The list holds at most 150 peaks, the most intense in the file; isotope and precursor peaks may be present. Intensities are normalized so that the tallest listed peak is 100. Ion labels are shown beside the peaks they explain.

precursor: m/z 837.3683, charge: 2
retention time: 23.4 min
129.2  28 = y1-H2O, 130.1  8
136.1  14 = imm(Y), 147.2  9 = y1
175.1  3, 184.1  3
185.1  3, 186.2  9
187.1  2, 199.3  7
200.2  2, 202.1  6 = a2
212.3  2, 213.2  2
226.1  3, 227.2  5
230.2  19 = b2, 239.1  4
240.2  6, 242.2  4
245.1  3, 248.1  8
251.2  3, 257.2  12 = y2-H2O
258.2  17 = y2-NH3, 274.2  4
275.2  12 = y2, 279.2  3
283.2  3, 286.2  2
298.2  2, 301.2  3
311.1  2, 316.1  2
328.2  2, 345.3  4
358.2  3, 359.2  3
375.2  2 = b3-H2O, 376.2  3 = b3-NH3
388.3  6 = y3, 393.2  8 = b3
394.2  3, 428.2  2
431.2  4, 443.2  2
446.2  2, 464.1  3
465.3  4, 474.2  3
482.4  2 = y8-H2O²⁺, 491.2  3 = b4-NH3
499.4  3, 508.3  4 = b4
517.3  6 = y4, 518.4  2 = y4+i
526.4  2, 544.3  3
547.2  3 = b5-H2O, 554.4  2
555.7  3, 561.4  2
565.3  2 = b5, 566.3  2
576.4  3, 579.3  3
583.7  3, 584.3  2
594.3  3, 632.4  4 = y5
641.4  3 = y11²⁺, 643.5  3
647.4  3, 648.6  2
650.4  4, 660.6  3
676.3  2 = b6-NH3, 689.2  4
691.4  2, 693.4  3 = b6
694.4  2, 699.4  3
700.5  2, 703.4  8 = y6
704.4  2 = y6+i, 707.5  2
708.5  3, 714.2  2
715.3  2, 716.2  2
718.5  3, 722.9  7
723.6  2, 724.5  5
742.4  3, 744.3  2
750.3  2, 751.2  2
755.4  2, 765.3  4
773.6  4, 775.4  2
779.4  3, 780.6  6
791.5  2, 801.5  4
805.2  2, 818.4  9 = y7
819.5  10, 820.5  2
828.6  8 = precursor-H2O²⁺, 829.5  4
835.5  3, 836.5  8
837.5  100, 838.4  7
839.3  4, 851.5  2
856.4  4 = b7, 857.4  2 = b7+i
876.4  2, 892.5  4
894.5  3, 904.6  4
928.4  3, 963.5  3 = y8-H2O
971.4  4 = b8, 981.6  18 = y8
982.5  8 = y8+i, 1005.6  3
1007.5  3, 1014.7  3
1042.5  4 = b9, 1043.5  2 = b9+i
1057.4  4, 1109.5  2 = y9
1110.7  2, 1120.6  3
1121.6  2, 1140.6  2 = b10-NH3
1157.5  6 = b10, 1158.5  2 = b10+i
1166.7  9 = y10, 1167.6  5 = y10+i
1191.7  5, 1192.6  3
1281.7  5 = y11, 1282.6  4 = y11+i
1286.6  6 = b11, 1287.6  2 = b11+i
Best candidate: NDYDGKYDADEIQK (very strong, 99%)
PTMs: none | Monoisotopic mass: 1672.7217 Da | Precursor error: +0.2 ppm | Share of listed intensity explained: 39% | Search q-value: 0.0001 | Species: Exaiptasia diaphana | Neutral mass: 1672.722 Da

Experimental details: The sample analysed here came from Exaiptasia diaphana. Recorded for this sample: material: host tissue fraction (symbionts removed). The enzyme used for digestion was trypsin. Which instrument and fragmentation? Orbitrap Fusion Lumos and HCD. Expect fragment mass errors of up to 0.5 m/z.